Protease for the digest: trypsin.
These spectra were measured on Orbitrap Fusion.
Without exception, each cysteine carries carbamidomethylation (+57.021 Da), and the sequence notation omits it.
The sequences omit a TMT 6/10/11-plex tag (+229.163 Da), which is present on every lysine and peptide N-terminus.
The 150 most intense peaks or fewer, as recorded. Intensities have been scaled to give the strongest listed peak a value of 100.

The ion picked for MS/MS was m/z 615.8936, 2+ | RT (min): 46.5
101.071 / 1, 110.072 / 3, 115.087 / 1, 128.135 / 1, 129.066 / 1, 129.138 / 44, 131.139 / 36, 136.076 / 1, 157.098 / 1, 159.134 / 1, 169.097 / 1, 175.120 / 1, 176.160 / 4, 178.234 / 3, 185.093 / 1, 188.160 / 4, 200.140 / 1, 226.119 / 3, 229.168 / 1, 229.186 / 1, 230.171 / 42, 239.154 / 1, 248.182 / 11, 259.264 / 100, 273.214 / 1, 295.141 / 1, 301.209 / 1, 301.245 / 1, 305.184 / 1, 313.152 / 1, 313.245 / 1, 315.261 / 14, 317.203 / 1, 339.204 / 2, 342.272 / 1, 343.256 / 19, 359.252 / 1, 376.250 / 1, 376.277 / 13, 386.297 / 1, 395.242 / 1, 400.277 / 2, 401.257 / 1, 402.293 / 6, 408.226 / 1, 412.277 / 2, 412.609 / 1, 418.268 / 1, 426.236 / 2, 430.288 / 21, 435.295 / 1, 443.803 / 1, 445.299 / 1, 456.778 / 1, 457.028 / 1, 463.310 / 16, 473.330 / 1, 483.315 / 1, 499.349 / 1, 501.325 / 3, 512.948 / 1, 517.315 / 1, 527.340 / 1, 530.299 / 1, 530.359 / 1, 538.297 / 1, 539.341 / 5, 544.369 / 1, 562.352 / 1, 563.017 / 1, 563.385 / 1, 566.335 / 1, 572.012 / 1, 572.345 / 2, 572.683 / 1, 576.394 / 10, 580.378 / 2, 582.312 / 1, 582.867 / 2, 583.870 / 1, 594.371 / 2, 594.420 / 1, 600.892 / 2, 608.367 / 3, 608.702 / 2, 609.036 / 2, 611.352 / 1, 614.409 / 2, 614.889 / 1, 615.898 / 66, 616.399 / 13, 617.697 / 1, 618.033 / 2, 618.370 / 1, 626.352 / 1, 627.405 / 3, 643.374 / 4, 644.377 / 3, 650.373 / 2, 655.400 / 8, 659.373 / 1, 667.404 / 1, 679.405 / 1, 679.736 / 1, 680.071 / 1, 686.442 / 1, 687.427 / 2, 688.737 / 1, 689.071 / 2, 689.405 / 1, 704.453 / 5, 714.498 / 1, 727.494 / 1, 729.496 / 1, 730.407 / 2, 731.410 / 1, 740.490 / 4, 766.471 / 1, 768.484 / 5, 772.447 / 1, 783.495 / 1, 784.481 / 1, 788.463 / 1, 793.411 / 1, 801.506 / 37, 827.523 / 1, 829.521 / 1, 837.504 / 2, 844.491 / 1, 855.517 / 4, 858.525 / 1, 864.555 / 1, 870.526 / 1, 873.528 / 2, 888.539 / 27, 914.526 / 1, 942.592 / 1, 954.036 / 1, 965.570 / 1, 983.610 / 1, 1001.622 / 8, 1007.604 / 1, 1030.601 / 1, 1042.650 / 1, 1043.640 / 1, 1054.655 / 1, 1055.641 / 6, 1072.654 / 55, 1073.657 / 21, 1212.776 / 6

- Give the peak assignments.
  376.28 y_1 +K
463.31 y_2 +S
576.39 y_3 +L
704.45 y_4 +Q
801.51 y_5 +P
401.26 y_5 2+
888.54 y_6 +S
343.26 b_1 +L
430.29 b_2 +S
527.34 b_3 +P
655.40 b_4 +Q
768.48 b_5 +L
855.52 b_6 +S
359.25 y_1-NH3
445.30 y_2-H2O
686.44 y_4-H2O
687.43 y_4-NH3
783.50 y_5-H2O
784.48 y_5-NH3
870.53 y_6-H2O
412.28 b_2-H2O
837.50 b_6-H2O
315.26 a_1
402.29 a_2
499.35 a_3
627.41 a_4
740.49 a_5
827.52 a_6
615.90 prec 2+
295.14 internal-SPQ-H2O
313.15 internal-SPQ
339.20 internal-PQL
426.24 internal-SPQL
101.07 Q immonium
230.17 whole tag
128.14 reporter
129.14 reporter
131.14 reporter
616.40 prec 2+ isotope

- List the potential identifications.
  LSPQLSK
Estimated probability: 99%

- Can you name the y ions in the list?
  y1, y2, y3, y4, y5 and y6.

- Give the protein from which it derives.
  Cyclic-di-AMP phosphodiesterase PgpH (pgpH, P46344), residues 558 to 564.

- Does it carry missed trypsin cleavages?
  No missed sites.

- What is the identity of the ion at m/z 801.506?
  Ion y_5 is the peak at m/z 801.506: the last 5 residues (PQLSK), charge 1+.